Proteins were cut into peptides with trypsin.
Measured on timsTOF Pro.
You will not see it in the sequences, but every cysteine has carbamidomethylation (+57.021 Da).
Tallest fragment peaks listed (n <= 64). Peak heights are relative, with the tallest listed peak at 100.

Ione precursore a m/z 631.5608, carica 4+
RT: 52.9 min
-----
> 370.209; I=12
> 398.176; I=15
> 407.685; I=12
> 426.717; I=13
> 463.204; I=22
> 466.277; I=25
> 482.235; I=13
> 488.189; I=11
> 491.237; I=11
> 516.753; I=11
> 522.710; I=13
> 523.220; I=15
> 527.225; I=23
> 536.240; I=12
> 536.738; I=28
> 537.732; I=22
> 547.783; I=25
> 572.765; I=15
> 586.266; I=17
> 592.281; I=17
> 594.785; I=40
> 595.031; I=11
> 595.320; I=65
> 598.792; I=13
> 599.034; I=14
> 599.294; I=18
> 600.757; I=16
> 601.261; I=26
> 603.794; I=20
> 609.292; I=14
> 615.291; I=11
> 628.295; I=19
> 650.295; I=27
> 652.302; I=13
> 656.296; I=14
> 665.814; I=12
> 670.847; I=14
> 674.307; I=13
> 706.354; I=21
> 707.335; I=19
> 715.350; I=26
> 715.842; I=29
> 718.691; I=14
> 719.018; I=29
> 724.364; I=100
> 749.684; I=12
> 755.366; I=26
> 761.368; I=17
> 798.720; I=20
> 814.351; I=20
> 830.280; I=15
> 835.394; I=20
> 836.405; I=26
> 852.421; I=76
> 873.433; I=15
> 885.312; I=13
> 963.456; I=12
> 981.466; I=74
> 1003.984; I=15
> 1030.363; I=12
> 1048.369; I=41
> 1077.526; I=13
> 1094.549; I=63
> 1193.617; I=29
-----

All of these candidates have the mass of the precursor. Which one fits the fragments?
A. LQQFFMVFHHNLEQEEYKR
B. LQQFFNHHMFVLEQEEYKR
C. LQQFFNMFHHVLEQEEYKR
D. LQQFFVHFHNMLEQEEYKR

Which one? B, LQQFFNHHMFVLEQEEYKR.

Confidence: secure
Peak annotations: 370.21 is b3, 426.72 is y6++, 466.28 is y3, 482.24 is y7-H2O++, 491.24 is y7++, 536.24 is internal FNHH, 547.78 is y8++, 592.28 is b9++, 595.32 is y4, 665.81 is b10++, 670.85 is y10++, 706.35 is y5-H2O, 707.34 is y5-NH3, 715.35 is b11++, 718.69 is y16+++, 724.36 is y5, 761.37 is y17+++, 835.39 is y6-NH3, 836.41 is b13++, 852.42 is y6, 873.43 is y13++, 963.46 is y7-H2O, 981.47 is y7, 1003.98 is y15++, 1077.53 is y16++, 1094.55 is y8, 1193.62 is y9